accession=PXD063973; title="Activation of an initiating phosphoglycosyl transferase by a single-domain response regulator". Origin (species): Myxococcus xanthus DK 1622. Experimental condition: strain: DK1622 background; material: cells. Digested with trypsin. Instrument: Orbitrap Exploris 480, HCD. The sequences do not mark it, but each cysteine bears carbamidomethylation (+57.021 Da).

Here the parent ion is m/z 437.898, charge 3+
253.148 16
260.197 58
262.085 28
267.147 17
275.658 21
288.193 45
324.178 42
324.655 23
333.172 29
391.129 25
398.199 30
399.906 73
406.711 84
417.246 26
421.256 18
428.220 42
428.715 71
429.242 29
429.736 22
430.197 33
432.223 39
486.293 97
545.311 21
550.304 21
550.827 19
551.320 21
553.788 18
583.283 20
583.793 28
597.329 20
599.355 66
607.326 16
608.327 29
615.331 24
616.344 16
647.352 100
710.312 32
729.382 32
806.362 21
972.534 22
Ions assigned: none made
Peptide matches: unassigned
Neutral mass: 1310.672 Da